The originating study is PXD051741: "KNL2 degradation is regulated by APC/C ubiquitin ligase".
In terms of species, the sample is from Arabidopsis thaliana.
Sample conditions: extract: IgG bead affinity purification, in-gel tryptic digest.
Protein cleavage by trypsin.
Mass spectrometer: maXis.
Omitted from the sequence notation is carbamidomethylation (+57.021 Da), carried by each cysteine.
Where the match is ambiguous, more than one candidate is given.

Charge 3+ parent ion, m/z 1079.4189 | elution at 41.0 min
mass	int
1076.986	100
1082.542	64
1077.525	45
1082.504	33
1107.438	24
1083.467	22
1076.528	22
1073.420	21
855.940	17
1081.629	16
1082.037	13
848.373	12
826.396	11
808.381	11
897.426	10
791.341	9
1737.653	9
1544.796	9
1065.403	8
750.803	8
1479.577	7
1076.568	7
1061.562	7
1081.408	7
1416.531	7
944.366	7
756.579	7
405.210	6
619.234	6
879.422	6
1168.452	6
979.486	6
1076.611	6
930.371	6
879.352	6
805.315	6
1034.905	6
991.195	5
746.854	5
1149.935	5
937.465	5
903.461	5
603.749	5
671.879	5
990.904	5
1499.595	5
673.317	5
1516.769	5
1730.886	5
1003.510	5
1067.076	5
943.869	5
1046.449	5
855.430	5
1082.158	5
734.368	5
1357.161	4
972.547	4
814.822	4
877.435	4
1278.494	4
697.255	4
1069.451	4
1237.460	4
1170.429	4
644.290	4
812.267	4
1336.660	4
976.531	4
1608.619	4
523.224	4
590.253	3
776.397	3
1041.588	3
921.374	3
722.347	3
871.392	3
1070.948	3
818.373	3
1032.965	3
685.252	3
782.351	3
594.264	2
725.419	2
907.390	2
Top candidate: EHGEEDDENISMIEEENEGEEEEETER
P(correct): 90%
Modified residues: none
Precursor mass error: -0.9 ppm
Explained intensity: 21%
Bond coverage: 10 of 26
Measured neutral mass: 3235.235 Da
Residues whose order the peaks leave open: E1-D6, E8-I10, S11-I13, N17-E18, G19-E20, T25-R27
Assignments: 405.210 (y3), 619.234 (b11-H2O++), 685.252 (b12-NH3++), 697.255 (b6), 812.267 (b7), 814.822 (b14++), 879.352 (b15++), 921.374 (y7), 943.869 (b16++), 944.366 (b16++ M+1), 1034.905 (y17++), 1065.403 (b18++), 1073.420 (p-H2O+++), 1107.438 (y9), 1149.935 (b20-NH3++), 1168.452 (b10), 1237.460 (b11-H2O), 1278.494 (b22-H2O++), 1416.531 (b24++), 1479.577 (y12), 1499.595 (b13), 1608.619 (y13), 1737.653 (y14)